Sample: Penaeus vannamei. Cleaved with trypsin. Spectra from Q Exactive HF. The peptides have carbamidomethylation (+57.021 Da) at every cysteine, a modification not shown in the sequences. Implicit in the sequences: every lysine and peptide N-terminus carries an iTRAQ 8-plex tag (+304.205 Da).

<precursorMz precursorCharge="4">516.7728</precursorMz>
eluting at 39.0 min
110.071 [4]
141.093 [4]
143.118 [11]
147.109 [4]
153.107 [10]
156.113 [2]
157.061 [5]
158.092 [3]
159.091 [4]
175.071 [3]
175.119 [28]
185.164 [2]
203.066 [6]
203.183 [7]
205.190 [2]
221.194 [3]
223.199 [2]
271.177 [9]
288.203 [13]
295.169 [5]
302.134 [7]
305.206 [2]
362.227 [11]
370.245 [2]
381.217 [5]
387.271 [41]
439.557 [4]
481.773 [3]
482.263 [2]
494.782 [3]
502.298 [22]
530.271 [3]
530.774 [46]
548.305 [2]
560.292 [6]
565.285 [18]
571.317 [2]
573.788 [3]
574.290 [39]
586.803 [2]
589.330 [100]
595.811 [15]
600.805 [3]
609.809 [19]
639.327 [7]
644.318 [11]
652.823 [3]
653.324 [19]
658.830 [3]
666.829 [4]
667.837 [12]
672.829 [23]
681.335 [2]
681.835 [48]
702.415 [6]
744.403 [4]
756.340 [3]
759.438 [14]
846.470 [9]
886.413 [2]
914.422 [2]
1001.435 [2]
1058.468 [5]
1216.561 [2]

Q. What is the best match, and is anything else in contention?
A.
* GWGRPSDSASGISDVLR (99%)

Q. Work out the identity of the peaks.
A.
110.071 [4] ?
141.093 [4] ?
143.118 [11] ?
147.109 [4] ?
153.107 [10] ?
156.113 [2] ?
157.061 [5] ?
158.092 [3] y1-NH3
159.091 [4] imm(W)
175.071 [3] internal-SD-CO
175.119 [28] y1
185.164 [2] ?
203.066 [6] internal-SD
203.183 [7] ?
205.190 [2] ?
221.194 [3] ?
223.199 [2] ?
271.177 [9] y2-NH3
288.203 [13] y2
295.169 [5] y5^2
302.134 [7] internal-SDV
305.206 [2] ?
362.227 [11] b1
370.245 [2] y3-NH3
381.217 [5] b4^2
387.271 [41] y3
439.557 [4] ?
481.773 [3] ?
482.263 [2] ?
494.782 [3] ?
502.298 [22] y4
530.271 [3] ?
530.774 [46] b7^2
548.305 [2] b2
560.292 [6] y11^2
565.285 [18] b8-H2O^2
571.317 [2] y5-H2O
573.788 [3] ?
574.290 [39] b8^2
586.803 [2] ?
589.330 [100] y5
595.811 [15] ?
600.805 [3] b9-H2O^2
609.809 [19] b9^2
639.327 [7] ?
644.318 [11] b10-H2O^2
652.823 [3] ?
653.324 [19] b10^2
658.830 [3] ?
666.829 [4] ?
667.837 [12] ?
672.829 [23] b11-H2O^2
681.335 [2] ?
681.835 [48] b11^2
702.415 [6] y6
744.403 [4] b4-NH3
756.340 [3] ?
759.438 [14] y7
846.470 [9] y8
886.413 [2] ?
914.422 [2] ?
1001.435 [2] ?
1058.468 [5] ?
1216.561 [2] ?

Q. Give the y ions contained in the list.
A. y1, y2, y3, y4, y5, y6, y7, y8 and y11.